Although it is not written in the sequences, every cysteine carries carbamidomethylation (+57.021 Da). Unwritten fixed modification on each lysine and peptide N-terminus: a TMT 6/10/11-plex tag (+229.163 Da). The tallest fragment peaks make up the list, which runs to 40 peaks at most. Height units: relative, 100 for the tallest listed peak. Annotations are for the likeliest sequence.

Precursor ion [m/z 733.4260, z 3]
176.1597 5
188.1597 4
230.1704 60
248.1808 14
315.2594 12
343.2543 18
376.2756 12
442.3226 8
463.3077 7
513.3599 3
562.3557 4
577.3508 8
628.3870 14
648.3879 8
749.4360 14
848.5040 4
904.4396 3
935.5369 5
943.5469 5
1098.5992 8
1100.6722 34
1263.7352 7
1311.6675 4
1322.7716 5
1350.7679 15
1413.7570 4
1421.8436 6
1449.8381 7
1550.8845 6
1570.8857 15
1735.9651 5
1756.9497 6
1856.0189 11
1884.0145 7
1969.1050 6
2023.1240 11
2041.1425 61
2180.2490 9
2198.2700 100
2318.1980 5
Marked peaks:
y1 +K: 376.2756
y2 +S: 463.3077
y3 +N: 577.3508
y4 +A: 648.3879
y5 +T: 749.4360
y6 +V: 848.5040
y7 +S: 935.5369
y8 +Y: 1098.5992
y10 +KD: 1570.8857
y12 +AD: 1756.9497
y13 +V: 1856.0189
b1 +I: 343.2543
b2 +V: 442.3226
b3 +A: 513.3599
b4 +D: 628.3870
b6 +KD: 1100.6722
b7 +Y: 1263.7352
b8 +S: 1350.7679
b9 +V: 1449.8381
b10 +T: 1550.8845
b12 +AN: 1735.9651
a1: 315.2594
a8: 1322.7716
a9: 1421.8436
precursor: 2198.2700
cleaved tag: 230.1704
Top hit: IVADKDYSVTANSK
Assignment confidence: 0.99
Elemental formula: C89[13C]12H167N20[15N]3O30; Calculated mass: 2197.2563 Da; Precursor error: -0.1 ppm; Cleavages seen: 12 of 13; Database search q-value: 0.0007; Protein match: L-lactate dehydrogenase B chain (LDHB, P07195); Taxon: Homo sapiens; Order not shown by the fragments: K5-D6

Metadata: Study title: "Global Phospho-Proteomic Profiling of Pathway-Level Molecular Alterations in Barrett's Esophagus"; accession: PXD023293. The sample comes from Homo sapiens. Sample conditions: material: esophageal biopsy; multiplexed: Barrett's esophagus, paired adjacent normal and non-Barrett's control biopsies. Peptides were generated by digestion with trypsin. Acquired on Q Exactive HF-X. These are deconvoluted peaks, so an ion of higher charge, the precursor included, can appear at its 1+ m/z.